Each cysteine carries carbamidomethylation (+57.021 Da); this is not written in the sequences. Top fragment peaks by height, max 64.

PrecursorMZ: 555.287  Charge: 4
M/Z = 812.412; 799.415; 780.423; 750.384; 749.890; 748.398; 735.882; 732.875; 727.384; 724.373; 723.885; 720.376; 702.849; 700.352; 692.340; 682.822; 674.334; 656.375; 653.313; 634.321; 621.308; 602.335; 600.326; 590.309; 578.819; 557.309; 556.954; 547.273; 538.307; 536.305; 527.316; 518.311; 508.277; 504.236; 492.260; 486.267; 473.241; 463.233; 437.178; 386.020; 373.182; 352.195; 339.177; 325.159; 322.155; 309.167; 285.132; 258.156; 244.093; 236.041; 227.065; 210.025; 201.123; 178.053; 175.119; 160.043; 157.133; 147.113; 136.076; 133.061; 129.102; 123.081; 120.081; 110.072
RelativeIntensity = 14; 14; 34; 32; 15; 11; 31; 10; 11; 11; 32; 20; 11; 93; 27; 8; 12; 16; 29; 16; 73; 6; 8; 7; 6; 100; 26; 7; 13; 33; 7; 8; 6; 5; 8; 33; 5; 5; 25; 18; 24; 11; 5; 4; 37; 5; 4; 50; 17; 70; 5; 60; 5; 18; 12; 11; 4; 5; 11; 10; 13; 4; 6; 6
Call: DQLTHLKDRYEVVALDM[Oxidation]R
Probability correct: 0.99
Modified residues: oxidation on M17 | Formula: C95H156N28O31S | Theoretical neutral mass: 2217.1212 Da | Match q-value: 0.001 | Protein's organism: Chlamydomonas reinhardtii | Residues the ladder does not order: D1-Q2, L3-D8, R9-E11
Marked peaks: 110.072 = imm. H, 136.076 = imm. Y, 175.119 = y1, 227.065 = b2-NH3, 244.093 = b2, 258.156 = y2-CH4SO, 322.155 = y2, 373.182 = y3-CH4SO, 437.178 = y3, 486.267 = y4-CH4SO, 547.273 = y9-H2O²⁺, 556.954 = b14³⁺, 621.308 = y5, 634.321 = y10²⁺, 656.375 = y6-CH4SO, 682.822 = y11-H2O²⁺, 700.352 = b11²⁺, 720.376 = y6, 749.890 = b12²⁺, 799.415 = b13²⁺

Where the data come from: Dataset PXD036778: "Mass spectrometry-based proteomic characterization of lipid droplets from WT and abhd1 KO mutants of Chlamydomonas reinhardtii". Sample origin: Chlamydomonas reinhardtii. Experimental condition: material: isolated lipid droplets; treatment: nitrogen starvation; genotype: wild type. The peptides result from digestion with trypsin. The mass spectrometer was Q Exactive HF.